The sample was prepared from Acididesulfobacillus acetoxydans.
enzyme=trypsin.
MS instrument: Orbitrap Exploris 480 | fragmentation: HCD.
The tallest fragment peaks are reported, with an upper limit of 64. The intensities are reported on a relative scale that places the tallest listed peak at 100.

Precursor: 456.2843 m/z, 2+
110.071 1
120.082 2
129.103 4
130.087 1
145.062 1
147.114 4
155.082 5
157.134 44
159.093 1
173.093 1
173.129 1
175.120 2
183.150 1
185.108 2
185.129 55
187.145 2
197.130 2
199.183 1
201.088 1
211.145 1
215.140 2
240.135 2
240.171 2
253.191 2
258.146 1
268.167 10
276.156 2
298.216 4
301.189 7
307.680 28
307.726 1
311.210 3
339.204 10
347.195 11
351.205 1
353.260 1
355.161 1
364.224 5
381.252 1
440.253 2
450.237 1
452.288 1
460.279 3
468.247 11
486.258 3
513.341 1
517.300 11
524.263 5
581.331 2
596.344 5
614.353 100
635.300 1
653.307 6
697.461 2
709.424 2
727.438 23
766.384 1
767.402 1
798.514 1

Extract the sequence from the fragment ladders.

The precursor ion (m/z 456.2843, charge 2+) has a neutral mass of 910.554 Da.

The y ions, taken from the C-terminus, build up from water plus a proton (19.018):
y1 147.114: +128.096 = K
y2 276.156: +129.042 = E
y3 347.195: +71.039 = A
y4 460.279: +113.084 = L/I
y5 517.300: +57.021 = G
y6 614.353: +97.053 = P
y7 727.438: +113.085 = L/I
End of the y ladder to MH+: 184.12 = possibly A + L/I

The b-ion series, read from the N-terminus, with a start of 1.007 (one proton):
b2 185.129: +184.122 = possibly A + L/I
b3 298.216: +113.087 = L/I
b5 452.288: +154.072 = possibly G + P

What the steps support is [184.122 Da]LPGLAEK; they leave the rest open. Any L could be I.

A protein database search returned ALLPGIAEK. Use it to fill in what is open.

AL weighs 184.121, for the gap of 184.122.
Whole peptide: calculated 910.549 Da, measured 910.554.

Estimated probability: 99%
Marked peaks:
129.103,y1-H2O
130.087,y1-NH3
147.114,y1
155.082,internal PG
157.134,a2
173.093,internal AE-CO
183.150,internal LP-CO
185.129,b2
201.088,internal AE
211.145,internal LP
258.146,y2-H2O
268.167,internal LPG
276.156,y2
298.216,b3
307.680,y6^2+
339.204,internal PGIA
347.195,y3
364.224,y7^2+
381.252,internal LLPG
452.288,b5
460.279,y4
468.247,internal PGIAE
517.300,y5
596.344,y6-H2O
614.353,y6
709.424,y7-H2O
727.438,y7
Likely also present: LTALLVPGK/2 at m/z 456.30, with b2 215.140, y3 301.189, y5 513.341, y7 697.461, y8 798.514